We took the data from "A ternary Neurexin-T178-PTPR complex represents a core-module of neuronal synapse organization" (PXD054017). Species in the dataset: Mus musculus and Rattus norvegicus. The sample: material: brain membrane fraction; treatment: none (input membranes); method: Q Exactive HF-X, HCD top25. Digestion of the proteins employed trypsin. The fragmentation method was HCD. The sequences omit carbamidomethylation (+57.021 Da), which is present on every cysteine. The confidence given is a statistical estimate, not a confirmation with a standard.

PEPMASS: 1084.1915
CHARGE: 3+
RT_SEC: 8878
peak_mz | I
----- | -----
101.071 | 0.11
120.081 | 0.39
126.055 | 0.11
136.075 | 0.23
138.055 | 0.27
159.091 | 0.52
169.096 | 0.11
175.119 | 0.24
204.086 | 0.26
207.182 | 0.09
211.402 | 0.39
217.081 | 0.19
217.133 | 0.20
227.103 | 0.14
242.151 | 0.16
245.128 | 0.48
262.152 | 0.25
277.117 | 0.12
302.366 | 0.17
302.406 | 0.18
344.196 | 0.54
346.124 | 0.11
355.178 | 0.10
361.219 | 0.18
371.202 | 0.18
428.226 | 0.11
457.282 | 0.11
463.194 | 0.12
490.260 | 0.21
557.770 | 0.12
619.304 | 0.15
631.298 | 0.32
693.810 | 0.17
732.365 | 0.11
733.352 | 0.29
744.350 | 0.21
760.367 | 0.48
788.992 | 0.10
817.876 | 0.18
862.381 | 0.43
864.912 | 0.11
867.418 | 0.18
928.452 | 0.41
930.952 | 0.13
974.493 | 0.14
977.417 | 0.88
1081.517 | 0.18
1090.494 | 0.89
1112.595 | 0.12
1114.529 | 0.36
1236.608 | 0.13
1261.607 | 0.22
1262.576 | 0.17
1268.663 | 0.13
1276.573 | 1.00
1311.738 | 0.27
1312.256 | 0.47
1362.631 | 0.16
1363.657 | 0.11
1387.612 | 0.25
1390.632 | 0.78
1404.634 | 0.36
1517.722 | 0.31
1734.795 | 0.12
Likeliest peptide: DRVPEYPAWFEPFVIQWLDENEEVSR, probability 99%
Mods: none; Formula: C151H212N36O45; Calculated mass: 3249.5407 Da; Precursor error: +3.7 ppm; Explained intensity: 77%; Cleavages seen: 20 of 25; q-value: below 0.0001; Precursor neutral mass: 3249.553 Da
Peaks accounted for:
1276.573 y10
1090.494 y9
977.417 y8
1390.632 b11
344.196 y3-NH3
159.091 immonium W
245.128 y2-NH3
760.367 b6
862.381 y7
928.452 b8
120.081 immonium F
1114.529 b9
1404.634 y11
631.298 b10^2+
1517.722 y12
733.352 y6
1387.612 y11-NH3
262.152 y2
175.119 y1
136.075 immonium Y
1261.607 b10
744.350 b12^2+
490.260 y4
361.219 y3
867.418 b14^2+
371.202 b3
817.876 b13^2+
693.810 y11-H2O^2+
1362.631 a11
242.151 IQ internal
619.304 y5
227.103 PE internal
930.952 y15^2+
463.194 WFE internal
277.117 FE internal
557.770 b9^2+
428.226 IQW internal
1363.657 a11 isotope
457.282 PFVI internal
169.096 PA internal
732.365 a6
101.071 immonium Q
355.178 PAW internal